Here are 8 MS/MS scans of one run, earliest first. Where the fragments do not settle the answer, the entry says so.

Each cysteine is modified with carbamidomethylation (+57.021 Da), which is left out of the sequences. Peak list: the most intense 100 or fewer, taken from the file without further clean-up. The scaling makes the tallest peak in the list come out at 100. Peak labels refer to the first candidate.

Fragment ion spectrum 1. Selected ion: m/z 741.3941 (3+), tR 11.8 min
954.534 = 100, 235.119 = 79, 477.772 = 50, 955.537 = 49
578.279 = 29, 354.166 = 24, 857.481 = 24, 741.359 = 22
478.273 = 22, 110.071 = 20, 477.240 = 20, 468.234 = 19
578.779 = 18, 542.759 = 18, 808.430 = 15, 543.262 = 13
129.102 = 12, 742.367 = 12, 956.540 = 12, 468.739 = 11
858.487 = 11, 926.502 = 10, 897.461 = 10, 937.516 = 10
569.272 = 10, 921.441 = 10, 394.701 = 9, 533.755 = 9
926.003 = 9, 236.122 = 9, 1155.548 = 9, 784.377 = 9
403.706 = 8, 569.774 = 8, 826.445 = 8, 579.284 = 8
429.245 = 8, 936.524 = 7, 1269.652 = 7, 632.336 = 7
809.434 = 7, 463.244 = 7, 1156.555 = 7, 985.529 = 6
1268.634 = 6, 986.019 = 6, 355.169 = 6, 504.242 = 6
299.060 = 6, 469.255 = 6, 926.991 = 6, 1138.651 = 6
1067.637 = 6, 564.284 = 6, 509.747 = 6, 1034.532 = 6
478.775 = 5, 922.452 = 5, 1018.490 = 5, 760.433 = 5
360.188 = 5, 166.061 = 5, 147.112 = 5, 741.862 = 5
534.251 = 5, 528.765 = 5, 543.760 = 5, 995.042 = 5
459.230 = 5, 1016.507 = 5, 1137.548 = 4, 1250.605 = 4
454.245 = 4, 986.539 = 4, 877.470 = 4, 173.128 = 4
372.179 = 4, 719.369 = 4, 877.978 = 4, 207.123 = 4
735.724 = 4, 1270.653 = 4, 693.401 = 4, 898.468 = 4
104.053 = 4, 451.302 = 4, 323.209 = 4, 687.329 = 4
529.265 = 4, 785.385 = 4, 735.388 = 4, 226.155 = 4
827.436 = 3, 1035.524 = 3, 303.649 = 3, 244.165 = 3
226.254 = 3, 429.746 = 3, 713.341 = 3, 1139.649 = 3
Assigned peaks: 147.112 (y1 +K); 504.242 (y4 +NQD); 632.336 (y5 +K); 760.433 (y6 +K); 857.481 (y7 +P); 429.245 (y7++); 954.534 (y8 +P); 477.772 (y8++); 1138.651 (y10 +AI); 877.470 (y15++); 926.003 (y16++ +P); 235.119 (b2 +HP); 372.179 (b3 +H); 303.649 (b5++ +PH); 719.369 (b6 +L); 360.188 (b6++); 403.706 (b7++ +S); 477.240 (b8++ +F); 542.759 (b9++ +M); 1155.548 (b10 +A); 578.279 (b10++); 1268.634 (b11 +I); 129.102 (y1-H2O); 936.524 (y8-H2O); 937.516 (y8-NH3); 469.255 (y8-NH3++); 985.529 (y17-H2O++); 986.019 (y17-NH3++); 1034.532 (y18-NH3++); 354.166 (b3-H2O); 394.701 (b7-H2O++); 468.234 (b8-H2O++); 533.755 (b9-H2O++); 1137.548 (b10-H2O); 569.272 (b10-H2O++); 1250.605 (b11-H2O); 207.123 (a2); 735.388 (p-H2O+++); 226.155 (internal PK); 323.209 (internal PPK); 451.302 (internal PPKK); 693.401 (internal PPKKNQ); 713.341 (internal PHLSFM); 104.053 (immonium M); 110.071 (immonium H); 236.122 (b2 iso1); 355.169 (b3-H2O iso1); 429.746 (y7++ iso1); 468.739 (b8-H2O++ iso1); 478.273 (y8++ iso1); 478.775 (y8++ iso2); 543.262 (b9++ iso1); 543.760 (b9++ iso2); 569.774 (b10-H2O++ iso1); 578.779 (b10++ iso1); 579.284 (b10++ iso2); 735.724 (p-H2O+++ iso1); 858.487 (y7 iso1); 877.978 (y15++ iso1); 926.502 (y16++ iso1); 955.537 (y8 iso1); 956.540 (y8 iso2); 1139.649 (y10 iso1); 1156.555 (b10 iso1)
Ranked matches:
1) HPHPHLSFMAIPPKKNQDK [99%]
Formula: C101H156N30O25S; Precursor error: +1.2 ppm; Stretches of unproven order: H1-P2, N16-D18

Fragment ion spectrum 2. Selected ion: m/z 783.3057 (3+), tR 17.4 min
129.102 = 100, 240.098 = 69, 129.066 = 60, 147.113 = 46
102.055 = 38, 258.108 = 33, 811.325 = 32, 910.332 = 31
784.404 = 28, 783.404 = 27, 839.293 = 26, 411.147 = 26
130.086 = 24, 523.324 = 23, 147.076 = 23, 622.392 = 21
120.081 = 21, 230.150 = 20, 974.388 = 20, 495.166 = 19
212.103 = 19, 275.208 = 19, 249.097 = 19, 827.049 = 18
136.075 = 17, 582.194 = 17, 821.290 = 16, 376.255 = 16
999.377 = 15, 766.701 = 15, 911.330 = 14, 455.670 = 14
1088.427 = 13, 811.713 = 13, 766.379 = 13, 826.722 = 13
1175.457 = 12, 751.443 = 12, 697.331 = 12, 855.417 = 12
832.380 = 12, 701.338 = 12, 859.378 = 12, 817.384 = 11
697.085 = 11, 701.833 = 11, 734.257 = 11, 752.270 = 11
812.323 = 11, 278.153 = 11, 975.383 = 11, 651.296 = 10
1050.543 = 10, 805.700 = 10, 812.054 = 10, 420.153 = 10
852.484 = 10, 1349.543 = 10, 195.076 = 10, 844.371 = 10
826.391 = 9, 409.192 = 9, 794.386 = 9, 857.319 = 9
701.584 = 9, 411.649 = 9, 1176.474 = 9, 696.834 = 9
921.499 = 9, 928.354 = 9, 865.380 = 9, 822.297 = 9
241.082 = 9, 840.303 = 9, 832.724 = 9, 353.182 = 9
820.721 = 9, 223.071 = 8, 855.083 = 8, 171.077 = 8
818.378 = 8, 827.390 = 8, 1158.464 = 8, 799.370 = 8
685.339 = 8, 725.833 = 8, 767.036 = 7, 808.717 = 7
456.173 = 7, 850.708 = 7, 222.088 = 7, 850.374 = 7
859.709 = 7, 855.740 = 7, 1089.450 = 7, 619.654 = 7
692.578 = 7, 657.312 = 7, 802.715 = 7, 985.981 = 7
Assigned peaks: 147.113 (y1 +K); 278.153 (y2 +M); 409.192 (y3 +M); 651.296 (y5 +NQ); 811.325 (y6 +C); 974.388 (y7 +Y); 1088.427 (y8 +N); 1175.457 (y9 +S); 1349.543 (y11 +SS); 249.097 (b2 +[-17.0265]-QH); 495.166 (b4 +MD); 582.194 (b5 +S); 857.319 (b8 +STS); 928.354 (b9 +A); 999.377 (b10 +A); 129.102 (y1-H2O); 130.086 (y1-NH3); 752.270 (b7-H2O); 839.293 (b8-H2O); 420.153 (b8-H2O++); 910.332 (b9-H2O); 455.670 (b9-H2O++); 136.075 (immonium Y); 456.173 (b9-H2O++ iso1); 812.323 (y6 iso1); 840.303 (b8-H2O iso1); 911.330 (b9-H2O iso1); 975.383 (y7 iso1)
Ranked matches:
1) [-17.0265]-QHMDSSTSAASSSNYCNQMMK [99%]
Formula: C91H142N28O37S4; Precursor error: -0.9 ppm; Stretches of unproven order: Q1-H2, M3-D4, S6-S8, N17-Q18

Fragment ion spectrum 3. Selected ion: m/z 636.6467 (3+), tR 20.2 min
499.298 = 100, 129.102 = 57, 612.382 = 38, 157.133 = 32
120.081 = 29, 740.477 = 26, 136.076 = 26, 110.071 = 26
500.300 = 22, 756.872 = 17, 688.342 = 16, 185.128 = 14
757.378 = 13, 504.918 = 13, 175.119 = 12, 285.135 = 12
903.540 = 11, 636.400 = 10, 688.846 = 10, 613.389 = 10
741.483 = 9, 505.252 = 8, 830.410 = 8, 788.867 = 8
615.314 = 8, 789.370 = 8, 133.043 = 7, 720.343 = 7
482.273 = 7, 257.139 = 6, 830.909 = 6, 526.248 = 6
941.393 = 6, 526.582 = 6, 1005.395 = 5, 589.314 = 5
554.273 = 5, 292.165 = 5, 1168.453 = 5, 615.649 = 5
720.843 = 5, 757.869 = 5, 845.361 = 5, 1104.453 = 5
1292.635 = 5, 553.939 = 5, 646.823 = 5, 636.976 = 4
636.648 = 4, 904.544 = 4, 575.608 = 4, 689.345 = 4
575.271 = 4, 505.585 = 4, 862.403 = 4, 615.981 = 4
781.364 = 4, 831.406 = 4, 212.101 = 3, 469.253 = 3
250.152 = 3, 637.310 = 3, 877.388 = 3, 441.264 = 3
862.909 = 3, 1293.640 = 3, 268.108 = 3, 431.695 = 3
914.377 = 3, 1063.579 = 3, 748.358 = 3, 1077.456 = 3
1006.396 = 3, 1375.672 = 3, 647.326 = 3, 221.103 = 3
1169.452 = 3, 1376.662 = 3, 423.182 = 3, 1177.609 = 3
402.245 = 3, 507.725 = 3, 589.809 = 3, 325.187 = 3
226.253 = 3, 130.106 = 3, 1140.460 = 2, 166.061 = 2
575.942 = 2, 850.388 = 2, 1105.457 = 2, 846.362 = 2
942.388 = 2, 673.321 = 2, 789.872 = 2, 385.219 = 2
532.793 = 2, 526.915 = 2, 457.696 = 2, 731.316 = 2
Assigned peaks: 175.119 (y1 +R); 402.245 (y3 +NI); 499.298 (y4 +P); 250.152 (y4++); 612.382 (y5 +I); 740.477 (y6 +K); 903.540 (y7 +Y); 1063.579 (y8 +C); 1177.609 (y9 +N); 589.314 (y9++); 1292.635 (y10 +D); 646.823 (y10++); 720.343 (y11++ +M[+15.9949]); 788.867 (y12++ +H); 526.248 (y12+++); 862.403 (y13++ +F); 575.271 (y13+++); 185.128 (b2 +AL); 469.253 (b4 +FH); 731.316 (b6 +M[+15.9949]D); 845.361 (b7 +N); 423.182 (b7++); 1005.395 (b8 +C); 1168.453 (b9 +Y); 385.219 (y3-NH3); 482.273 (y4-NH3); 1375.672 (y11-CH4SO); 688.342 (y11-CH4SO++); 756.872 (y12-CH4SO++); 830.410 (y13-CH4SO++); 781.364 (b7-CH4SO); 941.393 (b8-CH4SO); 1104.453 (b9-CH4SO); 157.133 (a2); 441.264 (a4); 1140.460 (a9); 615.314 (p-CH4SO+++); 636.648 (p+++); 212.101 (internal PN); 257.139 (internal FH-CO); 285.135 (internal FH); 292.165 (internal YK); 325.187 (internal IPN); 110.071 (immonium H); 120.081 (immonium F); 133.043 (immonium C(cam)); 136.076 (immonium Y); 500.300 (y4 iso1); 526.582 (y12+++ iso1); 526.915 (y12+++ iso2); 575.608 (y13+++ iso1); 575.942 (y13+++ iso2); 613.389 (y5 iso1); 615.649 (p-CH4SO+++ iso1); 615.981 (p-CH4SO+++ iso2); 647.326 (y10++ iso1); 688.846 (y11-CH4SO++ iso1); 689.345 (y11-CH4SO++ iso2); 720.843 (y11++ iso1); 741.483 (y6 iso1); 757.378 (y12-CH4SO++ iso1); 789.370 (y12++ iso1); 789.872 (y12++ iso2); 830.909 (y13-CH4SO++ iso1); 831.406 (y13-CH4SO++ iso2); 846.362 (b7 iso1); 862.909 (y13++ iso1); 904.544 (y7 iso1); 942.388 (b8-CH4SO iso1); 1006.396 (b8 iso1); 1105.457 (b9-CH4SO iso1); 1169.452 (b9 iso1); 1293.640 (y10 iso1)
Ranked matches:
1) ALFHM[+15.9949]DNCYKIPNIR [99%]
Formula: C84H130N24O23S2; Precursor error: +0.0 ppm; Stretches of unproven order: A1-L2, N13-I14

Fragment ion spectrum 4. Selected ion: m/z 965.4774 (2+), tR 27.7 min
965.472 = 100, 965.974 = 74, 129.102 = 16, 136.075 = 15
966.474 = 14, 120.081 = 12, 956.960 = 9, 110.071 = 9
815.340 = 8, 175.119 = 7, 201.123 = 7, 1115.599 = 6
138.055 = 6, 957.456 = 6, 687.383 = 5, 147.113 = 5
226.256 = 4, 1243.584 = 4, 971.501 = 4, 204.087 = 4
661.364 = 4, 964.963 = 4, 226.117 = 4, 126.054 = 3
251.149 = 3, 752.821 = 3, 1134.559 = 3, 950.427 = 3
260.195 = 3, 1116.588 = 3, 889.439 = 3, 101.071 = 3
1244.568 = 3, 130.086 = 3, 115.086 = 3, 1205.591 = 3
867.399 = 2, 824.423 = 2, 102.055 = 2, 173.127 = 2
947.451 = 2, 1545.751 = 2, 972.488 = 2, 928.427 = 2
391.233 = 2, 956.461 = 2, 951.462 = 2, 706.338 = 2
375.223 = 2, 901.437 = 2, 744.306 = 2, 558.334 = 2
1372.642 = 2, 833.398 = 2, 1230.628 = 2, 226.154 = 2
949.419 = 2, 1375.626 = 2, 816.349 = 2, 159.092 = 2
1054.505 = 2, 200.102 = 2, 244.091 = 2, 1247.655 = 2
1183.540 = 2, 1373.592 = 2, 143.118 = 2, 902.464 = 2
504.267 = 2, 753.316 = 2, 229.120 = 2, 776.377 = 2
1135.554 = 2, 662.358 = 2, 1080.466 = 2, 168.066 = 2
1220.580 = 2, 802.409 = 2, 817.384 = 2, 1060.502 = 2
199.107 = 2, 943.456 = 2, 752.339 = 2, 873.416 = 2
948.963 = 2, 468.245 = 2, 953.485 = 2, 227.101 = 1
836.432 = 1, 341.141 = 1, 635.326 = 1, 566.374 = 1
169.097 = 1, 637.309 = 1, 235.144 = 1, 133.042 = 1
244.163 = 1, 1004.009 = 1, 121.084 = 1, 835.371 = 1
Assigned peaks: 175.119 (y1 +R); 558.334 (y5); 687.383 (y6 +E); 802.409 (y7 +D); 889.439 (y8 +S); 1115.599 (y10 +IL); 1230.628 (y11 +D); 1545.751 (y13 +WE); 815.340 (b6); 928.427 (b7 +I); 1243.584 (b10 +LSD); 956.461 (p-H2O++); 956.960 (p-NH3++); 965.472 (p++); 102.055 (immonium E); 159.092 (immonium W); 816.349 (b6 iso1); 957.456 (p-NH3++ iso1); 965.974 (p++ iso1); 966.474 (p++ iso2)
Ranked matches:
1) NNRWEDILSDEVNVAR [99%]
Formula: C81H128N26O29; Precursor error: +3.2 ppm; Stretches of unproven order: N1-R3, W4-E5, V12-A15

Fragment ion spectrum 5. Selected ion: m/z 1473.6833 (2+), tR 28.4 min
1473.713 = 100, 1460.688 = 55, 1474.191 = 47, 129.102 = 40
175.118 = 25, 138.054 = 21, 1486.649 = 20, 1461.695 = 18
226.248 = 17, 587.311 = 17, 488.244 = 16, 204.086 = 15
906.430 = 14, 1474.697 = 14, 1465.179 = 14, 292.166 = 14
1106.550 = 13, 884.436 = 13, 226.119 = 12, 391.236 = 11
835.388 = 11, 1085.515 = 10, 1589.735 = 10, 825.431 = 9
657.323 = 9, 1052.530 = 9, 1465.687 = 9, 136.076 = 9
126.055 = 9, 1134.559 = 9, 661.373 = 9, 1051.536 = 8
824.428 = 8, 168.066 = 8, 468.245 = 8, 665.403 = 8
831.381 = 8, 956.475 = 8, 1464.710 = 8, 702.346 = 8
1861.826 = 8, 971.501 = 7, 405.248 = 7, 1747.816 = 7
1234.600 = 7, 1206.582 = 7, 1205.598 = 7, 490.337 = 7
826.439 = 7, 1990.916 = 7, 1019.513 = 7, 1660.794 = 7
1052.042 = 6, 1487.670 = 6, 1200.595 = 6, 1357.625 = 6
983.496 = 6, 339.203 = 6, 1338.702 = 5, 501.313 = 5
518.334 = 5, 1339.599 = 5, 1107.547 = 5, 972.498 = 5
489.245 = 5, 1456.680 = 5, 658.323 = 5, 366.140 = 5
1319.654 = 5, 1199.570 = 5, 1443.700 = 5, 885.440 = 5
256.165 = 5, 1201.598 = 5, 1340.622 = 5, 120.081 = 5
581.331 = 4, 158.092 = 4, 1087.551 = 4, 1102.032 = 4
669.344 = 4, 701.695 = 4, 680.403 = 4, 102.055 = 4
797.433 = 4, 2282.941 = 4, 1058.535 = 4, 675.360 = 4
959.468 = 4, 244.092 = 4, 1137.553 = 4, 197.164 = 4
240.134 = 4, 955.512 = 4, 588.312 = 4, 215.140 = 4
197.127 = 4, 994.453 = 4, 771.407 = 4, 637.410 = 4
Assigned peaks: 175.118 (y1 +R); 675.360 (y5); 835.388 (y6 +C); 906.430 (y7 +A); 1019.513 (y8 +L); 1106.550 (y9 +S); 1234.600 (y10 +Q); 1460.688 (y12 +PE); 1589.735 (y13 +E); 1660.794 (y14 +A); 1747.816 (y15 +S); 1861.826 (y16 +N); 1990.916 (y17 +E); 292.166 (b2 +KY); 405.248 (b3 +L); 518.334 (b4 +L); 665.403 (b5 +F); 825.431 (b6 +C); 956.475 (b7 +M); 1085.515 (b8 +E); 1199.570 (b9 +N); 1357.625 (b11 +SA); 1486.649 (b12 +E); 158.092 (y1-NH3); 501.313 (b4-NH3); 1339.599 (b11-H2O); 1340.622 (b11-NH3); 490.337 (a4); 637.410 (a5); 797.433 (a6); 1465.179 (p-NH3++); 244.092 (internal EN); 102.055 (immonium E); 120.081 (immonium F); 136.076 (immonium Y); 826.439 (b6 iso1); 1107.547 (y9 iso1); 1461.695 (y12 iso1); 1465.687 (p-NH3++ iso1)
Ranked matches:
1) KYLLFCMENSAEPEQSLACQCLVR [99%]
Formula: C125H200N34O40S4; Precursor error: -0.8 ppm; Stretches of unproven order: K1-Y2, P13-E14, Q20-V23

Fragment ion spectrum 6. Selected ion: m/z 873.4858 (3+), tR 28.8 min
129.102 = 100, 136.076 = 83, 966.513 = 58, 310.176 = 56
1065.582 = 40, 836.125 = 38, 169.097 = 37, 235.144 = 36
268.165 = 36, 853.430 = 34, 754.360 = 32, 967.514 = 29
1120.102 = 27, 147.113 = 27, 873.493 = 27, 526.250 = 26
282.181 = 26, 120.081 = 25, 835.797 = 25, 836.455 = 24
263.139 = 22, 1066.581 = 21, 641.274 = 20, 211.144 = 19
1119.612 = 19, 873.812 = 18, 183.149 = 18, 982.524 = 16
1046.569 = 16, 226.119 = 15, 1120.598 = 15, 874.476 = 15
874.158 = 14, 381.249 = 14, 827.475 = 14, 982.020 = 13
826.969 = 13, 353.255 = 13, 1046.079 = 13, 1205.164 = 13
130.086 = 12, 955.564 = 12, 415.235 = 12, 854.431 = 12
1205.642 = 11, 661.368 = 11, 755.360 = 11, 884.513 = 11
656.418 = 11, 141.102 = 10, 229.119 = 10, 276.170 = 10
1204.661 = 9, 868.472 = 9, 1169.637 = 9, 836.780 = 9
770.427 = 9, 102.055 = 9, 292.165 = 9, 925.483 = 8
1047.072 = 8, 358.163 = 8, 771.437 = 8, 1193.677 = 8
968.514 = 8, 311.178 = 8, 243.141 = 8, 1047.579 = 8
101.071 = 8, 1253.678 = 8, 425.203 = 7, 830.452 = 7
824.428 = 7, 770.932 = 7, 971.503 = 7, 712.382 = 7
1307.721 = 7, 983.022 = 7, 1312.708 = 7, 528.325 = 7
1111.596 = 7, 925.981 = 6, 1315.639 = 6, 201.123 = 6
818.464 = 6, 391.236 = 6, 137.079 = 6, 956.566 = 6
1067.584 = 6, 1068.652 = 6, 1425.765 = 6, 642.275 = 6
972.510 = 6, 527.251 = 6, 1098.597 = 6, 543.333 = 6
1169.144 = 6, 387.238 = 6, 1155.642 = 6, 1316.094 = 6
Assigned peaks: 147.113 (y1 +K); 310.176 (y2 +Y); 425.203 (y3 +D); 526.250 (y4 +T); 641.274 (y5 +D); 754.360 (y6 +L); 853.430 (y7 +V); 966.513 (y8 +L); 1065.582 (y9 +V); 1193.677 (y10 +K); 1307.721 (y11 +N); 925.483 (y16++); 982.020 (y17++ +I); 1046.079 (y18++ +K); 1119.612 (y19++ +F); 1169.144 (y20++ +V); 1204.661 (y21++ +A); 835.797 (y22+++ +P); 211.144 (b2 +IP); 282.181 (b3 +A); 381.249 (b4 +V); 528.325 (b5 +F); 656.418 (b6 +K); 884.513 (b8 +ID); 955.564 (b9 +A); 1068.652 (b10 +L); 1425.765 (b13 +NEN); 826.969 (b15++ +KV); 129.102 (y1-H2O); 130.086 (y1-NH3); 292.165 (y2-H2O); 818.464 (b15-NH3++); 183.149 (a2); 353.255 (a4); 141.102 (internal PA-CO); 169.097 (internal PA); 201.123 (internal ID-CO); 229.119 (internal ID); 268.165 (internal PAV); 276.170 (internal FK); 415.235 (internal PAVF); 102.055 (immonium E); 120.081 (immonium F); 136.076 (immonium Y); 137.079 (immonium Y iso1); 311.178 (y2 iso1); 527.251 (y4 iso1); 642.275 (y5 iso1); 755.360 (y6 iso1); 827.475 (b15++ iso1); 836.125 (y22+++ iso1); 836.455 (y22+++ iso2); 854.431 (y7 iso1); 925.981 (y16++ iso1); 956.566 (b9 iso1); 967.514 (y8 iso1); 968.514 (y8 iso2); 982.524 (y17++ iso1); 983.022 (y17++ iso2); 1066.581 (y9 iso1); 1067.584 (y9 iso2); 1169.637 (y20++ iso1); 1205.164 (y21++ iso1)
Ranked matches:
1) IPAVFKIDALNENKVLVLDTDYK [99%]
Formula: C121H196N28O36; Precursor error: -0.4 ppm; Stretches of unproven order: N11-E12

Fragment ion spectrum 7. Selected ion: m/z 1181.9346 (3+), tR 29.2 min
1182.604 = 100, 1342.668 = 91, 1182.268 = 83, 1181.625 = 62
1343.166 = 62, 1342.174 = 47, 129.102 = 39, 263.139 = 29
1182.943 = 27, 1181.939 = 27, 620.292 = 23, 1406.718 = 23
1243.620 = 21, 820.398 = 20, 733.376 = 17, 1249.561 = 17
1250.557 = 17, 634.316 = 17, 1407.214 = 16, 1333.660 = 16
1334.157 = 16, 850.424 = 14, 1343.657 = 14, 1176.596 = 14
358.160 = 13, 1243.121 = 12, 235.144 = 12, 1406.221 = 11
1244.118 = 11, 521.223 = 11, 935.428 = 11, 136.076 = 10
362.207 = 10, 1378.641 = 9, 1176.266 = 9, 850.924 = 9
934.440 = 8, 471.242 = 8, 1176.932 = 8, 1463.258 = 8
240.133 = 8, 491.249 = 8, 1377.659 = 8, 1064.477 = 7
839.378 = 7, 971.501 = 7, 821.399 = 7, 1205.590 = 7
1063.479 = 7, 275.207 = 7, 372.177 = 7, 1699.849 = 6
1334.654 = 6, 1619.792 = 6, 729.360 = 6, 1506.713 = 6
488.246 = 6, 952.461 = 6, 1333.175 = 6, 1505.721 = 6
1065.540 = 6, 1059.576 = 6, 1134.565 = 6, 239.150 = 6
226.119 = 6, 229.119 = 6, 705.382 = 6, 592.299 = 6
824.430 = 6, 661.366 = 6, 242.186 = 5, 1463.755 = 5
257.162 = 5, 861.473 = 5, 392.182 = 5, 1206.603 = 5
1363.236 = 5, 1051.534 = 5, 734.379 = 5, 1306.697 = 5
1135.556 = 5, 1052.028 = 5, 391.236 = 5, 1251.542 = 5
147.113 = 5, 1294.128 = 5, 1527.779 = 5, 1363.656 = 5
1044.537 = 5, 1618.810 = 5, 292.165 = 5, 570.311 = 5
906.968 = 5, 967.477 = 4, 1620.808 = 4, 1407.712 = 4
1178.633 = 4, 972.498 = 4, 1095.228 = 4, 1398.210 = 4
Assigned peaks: 147.113 (y1 +K); 275.207 (y2 +K); 820.398 (y7); 934.440 (y8 +N); 1063.479 (y9 +E); 1249.561 (y10 +W); 1377.659 (y11 +K); 1505.721 (y12 +Q); 1618.810 (y13 +L); 1243.121 (y21++); 1342.174 (y23++ +PT); 1406.221 (y24++ +K); 263.139 (b2 +VY); 362.207 (b3 +V); 491.249 (b4 +E); 620.292 (b5 +E); 733.376 (b6 +L); 861.473 (b7 +K); 1059.576 (b9 +PT); 729.360 (b13++); 1699.849 (b15 +LE); 850.424 (b15++); 906.968 (b16++ +I); 129.102 (y1-H2O); 1333.175 (y23-H2O++); 1333.660 (y23-NH3++); 235.144 (a2); 592.299 (a5); 705.382 (a6); 1176.266 (p-NH3+++); 1181.939 (p+++); 229.119 (internal VE); 242.186 (internal LK); 257.162 (internal QK); 358.160 (internal VEE); 372.177 (internal EEL); 392.182 (internal YVE); 471.242 (internal VEEL); 521.223 (internal YVEE); 136.076 (immonium Y); 734.379 (b6 iso1); 821.399 (y7 iso1); 850.924 (b15++ iso1); 1064.477 (y9 iso1); 1176.596 (p-NH3+++ iso1); 1176.932 (p-NH3+++ iso2); 1182.268 (p+++ iso1); 1182.604 (p+++ iso2); 1182.943 (p+++ iso3); 1243.620 (y21++ iso1); 1244.118 (y21++ iso2); 1250.557 (y10 iso1); 1334.157 (y23-NH3++ iso1); 1334.654 (y23-NH3++ iso2); 1342.668 (y23++ iso1); 1343.166 (y23++ iso2); 1343.657 (y23++ iso3); 1406.718 (y24++ iso1); 1407.214 (y24++ iso2); 1407.712 (y24++ iso3); 1506.713 (y12 iso1)
Ranked matches:
1) VYVEELKPTPEGDLEILLQKWENGECAQKK [99%]
Formula: C158H251N39O51S; Precursor error: -4.2 ppm; Stretches of unproven order: V1-Y2, P8-T9, P10-D13, L14-E15, G24-Q28

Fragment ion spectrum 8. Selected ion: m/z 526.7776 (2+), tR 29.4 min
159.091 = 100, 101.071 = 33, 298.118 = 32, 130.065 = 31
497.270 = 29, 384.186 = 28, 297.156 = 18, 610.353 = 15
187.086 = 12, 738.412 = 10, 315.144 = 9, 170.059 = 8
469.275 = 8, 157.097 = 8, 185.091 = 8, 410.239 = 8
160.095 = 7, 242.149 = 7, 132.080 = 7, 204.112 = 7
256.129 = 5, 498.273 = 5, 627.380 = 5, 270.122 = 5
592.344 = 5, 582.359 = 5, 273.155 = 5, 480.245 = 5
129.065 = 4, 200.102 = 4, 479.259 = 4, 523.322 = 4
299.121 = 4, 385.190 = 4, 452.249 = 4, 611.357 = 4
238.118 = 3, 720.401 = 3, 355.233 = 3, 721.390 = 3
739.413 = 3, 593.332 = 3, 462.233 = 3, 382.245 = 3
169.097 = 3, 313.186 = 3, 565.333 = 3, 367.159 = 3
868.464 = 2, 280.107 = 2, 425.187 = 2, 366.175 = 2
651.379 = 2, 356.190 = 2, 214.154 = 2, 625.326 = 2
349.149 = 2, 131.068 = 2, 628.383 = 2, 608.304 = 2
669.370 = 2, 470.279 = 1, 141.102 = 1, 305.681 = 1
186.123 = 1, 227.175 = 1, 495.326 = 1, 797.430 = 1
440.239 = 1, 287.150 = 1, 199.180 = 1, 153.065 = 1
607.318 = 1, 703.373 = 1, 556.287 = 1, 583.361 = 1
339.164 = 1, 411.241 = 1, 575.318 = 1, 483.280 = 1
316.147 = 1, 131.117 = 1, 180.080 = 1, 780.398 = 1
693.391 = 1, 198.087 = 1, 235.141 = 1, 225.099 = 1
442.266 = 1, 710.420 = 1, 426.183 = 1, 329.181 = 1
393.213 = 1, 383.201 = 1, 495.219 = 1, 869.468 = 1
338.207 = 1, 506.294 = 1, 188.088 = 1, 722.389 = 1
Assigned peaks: 625.326 (y4); 738.412 (y5 +L); 315.144 (b2 +QW); 608.304 (y4-NH3); 721.390 (y5-NH3); 298.118 (b2-NH3); 101.071 (a1); 287.150 (a2); 159.091 (immonium W); 160.095 (immonium W iso1); 299.121 (b2-NH3 iso1); 316.147 (b2 iso1); 722.389 (y5-NH3 iso1); 739.413 (y5 iso1)
Ranked matches:
1) QWLM[+15.9949]RFR [80%]
2) something else [20%]

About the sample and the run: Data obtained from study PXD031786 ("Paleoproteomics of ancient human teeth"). Species of origin: Homo sapiens. Experimental condition: material: ancient tooth. Protein digestion was performed with trypsin. Mass spectrometer: Orbitrap Exploris 480.